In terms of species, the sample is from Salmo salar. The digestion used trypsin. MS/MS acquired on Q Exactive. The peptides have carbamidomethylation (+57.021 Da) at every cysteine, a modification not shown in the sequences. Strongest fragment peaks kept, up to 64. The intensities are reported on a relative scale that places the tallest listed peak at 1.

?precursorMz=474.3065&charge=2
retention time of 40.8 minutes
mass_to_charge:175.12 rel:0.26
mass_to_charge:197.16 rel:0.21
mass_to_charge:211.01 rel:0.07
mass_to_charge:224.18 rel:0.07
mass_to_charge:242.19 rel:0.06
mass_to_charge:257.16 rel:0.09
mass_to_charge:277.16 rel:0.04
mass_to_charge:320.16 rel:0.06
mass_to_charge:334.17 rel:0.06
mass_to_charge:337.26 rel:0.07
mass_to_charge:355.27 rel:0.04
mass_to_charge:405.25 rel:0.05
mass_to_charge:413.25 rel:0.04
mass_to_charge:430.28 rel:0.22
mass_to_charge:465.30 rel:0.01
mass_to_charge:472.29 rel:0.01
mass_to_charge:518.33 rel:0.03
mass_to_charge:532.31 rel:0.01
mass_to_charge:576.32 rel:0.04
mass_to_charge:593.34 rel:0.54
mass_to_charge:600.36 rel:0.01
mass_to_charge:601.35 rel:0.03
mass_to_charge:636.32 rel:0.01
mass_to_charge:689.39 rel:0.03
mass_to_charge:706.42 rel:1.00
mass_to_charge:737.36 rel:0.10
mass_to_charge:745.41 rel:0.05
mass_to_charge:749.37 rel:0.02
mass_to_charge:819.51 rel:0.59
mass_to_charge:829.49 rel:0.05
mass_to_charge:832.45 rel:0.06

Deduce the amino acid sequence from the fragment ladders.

The precursor appears at m/z 474.3065 with charge 2+; its neutral mass is 946.598 Da.

The y ladder begins at 19.018 (water plus a proton) and is read from the C-terminus:
y1 175.12: +156.10 = R
y? 430.28: +255.16 = a gap consistent with R + V
y? 593.34: +163.06 = Y
y? 706.42: +113.08 = L/I
y? 819.51: +113.09 = L/I
From the last y ion to the intact peptide (MH+): 128.10 = K

b ions read from the N-terminal end; the starting point is a proton (1.007):
b2 242.19: +241.18 = a gap consistent with K + L/I
b3 355.27: +113.08 = L/I
b4 518.33: +163.06 = Y

Together the steps give KLLY[gap 255.16]R, with each open stretch written as its mass. L is written for L/I.

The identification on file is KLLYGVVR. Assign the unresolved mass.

GVV accounts for the 255.16 gap (calc. 255.158).
Peptide mass: 946.596 Da (calculated).

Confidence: very high, 99%
What each peak is: 175.12 [y1+] | 224.18 [b2-H2O+] | 242.19 [b2+] | 257.16 [y2-NH3+] | 277.16 [int LY] | 320.16 [int YGV] | 334.17 [int LYG] | 337.26 [b3-H2O+] | 355.27 [b3+] | 413.25 [y4-NH3+] | 430.28 [y4+] | 465.30 [prec-H2O++] | 518.33 [b4+] | 576.32 [y5-NH3+] | 593.34 [y5+] | 689.39 [y6-NH3+] | 706.42 [y6+] | 819.51 [y7+]